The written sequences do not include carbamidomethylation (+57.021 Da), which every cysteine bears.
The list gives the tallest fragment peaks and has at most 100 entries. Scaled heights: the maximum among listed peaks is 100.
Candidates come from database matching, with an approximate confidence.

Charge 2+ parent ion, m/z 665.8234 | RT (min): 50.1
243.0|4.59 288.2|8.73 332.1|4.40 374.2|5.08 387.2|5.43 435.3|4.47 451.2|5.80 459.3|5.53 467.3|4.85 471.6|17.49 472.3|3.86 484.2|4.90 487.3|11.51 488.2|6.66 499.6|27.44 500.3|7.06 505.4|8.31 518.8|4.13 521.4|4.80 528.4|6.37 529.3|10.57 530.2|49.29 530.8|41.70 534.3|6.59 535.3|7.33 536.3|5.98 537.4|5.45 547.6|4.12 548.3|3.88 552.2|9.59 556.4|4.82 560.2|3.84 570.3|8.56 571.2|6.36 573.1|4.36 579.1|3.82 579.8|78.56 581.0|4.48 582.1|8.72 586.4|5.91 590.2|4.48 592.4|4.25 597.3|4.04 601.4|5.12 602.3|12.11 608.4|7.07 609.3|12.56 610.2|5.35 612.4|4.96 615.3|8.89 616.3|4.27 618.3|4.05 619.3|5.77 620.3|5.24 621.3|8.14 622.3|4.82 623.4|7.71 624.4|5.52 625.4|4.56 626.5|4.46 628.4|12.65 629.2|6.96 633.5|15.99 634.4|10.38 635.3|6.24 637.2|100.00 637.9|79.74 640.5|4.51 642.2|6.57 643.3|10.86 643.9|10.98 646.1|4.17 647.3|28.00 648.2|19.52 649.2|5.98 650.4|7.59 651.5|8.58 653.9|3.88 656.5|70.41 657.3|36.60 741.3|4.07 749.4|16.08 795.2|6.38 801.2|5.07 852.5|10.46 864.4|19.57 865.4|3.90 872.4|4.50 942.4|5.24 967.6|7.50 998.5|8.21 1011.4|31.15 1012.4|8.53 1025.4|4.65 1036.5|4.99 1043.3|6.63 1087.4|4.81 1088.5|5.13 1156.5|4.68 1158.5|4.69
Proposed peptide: TAM(ox)FDFNTVLR
Chance of being right: 99%
Mods: oxidation on M3 | Elemental formula: C59H91N15O18S | Matched intensity: 25% | Bond coverage: 9 of 10 | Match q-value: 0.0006 | Neutral mass: 1329.632 Da | Residues the ladder does not order: N7-T8
Fragment assignments:
288.2,y2
387.2,y3
602.3,y5
749.4,y6
864.4,y7
1011.4,y8
1158.5,y9
579.8,y9++
615.3,y10++
582.1,b5
1043.3,b9
1156.5,b10
1025.4,b9-H2O
656.5,parent-H2O++
865.4,y7 13C
1012.4,y8 13C

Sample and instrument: The sample: run type: standard; material: synthetic tryptic peptide pool. Instrument = Orbitrap Fusion ETD; fragmentation = CID. Fragments were measured at unit resolution, so match them within 0.5 m/z. These are synthetic peptides, not a digest.